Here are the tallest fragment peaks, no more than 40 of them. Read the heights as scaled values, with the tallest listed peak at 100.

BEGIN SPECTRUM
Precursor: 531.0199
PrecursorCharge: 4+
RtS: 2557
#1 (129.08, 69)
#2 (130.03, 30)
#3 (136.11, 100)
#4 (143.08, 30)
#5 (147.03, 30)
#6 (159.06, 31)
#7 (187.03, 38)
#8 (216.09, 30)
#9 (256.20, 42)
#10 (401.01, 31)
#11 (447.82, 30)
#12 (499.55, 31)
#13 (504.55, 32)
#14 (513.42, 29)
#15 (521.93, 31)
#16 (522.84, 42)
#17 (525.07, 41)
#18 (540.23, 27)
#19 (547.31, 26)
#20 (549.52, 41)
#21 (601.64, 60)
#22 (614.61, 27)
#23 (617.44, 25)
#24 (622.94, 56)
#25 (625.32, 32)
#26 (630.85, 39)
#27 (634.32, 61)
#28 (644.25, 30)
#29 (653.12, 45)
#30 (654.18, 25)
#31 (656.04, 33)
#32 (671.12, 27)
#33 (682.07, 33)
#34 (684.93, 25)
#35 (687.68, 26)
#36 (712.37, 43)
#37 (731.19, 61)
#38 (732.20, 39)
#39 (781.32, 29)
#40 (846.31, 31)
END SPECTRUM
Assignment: D(+57.02)RPNIKPWYYSDERPK
Chance of being right: 25%
Alternative assignments: (+57.02)-DRPNIKPWYYSDERPK, 10%; another sequence or form, 65%
Too few site-determining ions to place the modification firmly.
Precursor neutral mass: 2120.050 Da
Peak annotations, taking the likeliest candidate:
136.11  imm(Y)
147.03  y1
159.06  imm(W)
447.82  y7++ or y10+++
540.23  b4
614.61  b9++
644.25  y5
653.12  b5
654.18  b5 13C
671.12  y10++
731.19  y6
781.32  b6

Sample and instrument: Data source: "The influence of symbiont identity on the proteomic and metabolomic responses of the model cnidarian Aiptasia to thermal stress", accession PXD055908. Taxon: Exaiptasia diaphana. Sample details: material: host tissue fraction (symbionts removed). Protease: trypsin. MS/MS on Orbitrap Fusion Lumos, fragmentation by HCD. The fragment scans are low resolution (about ±0.5 m/z).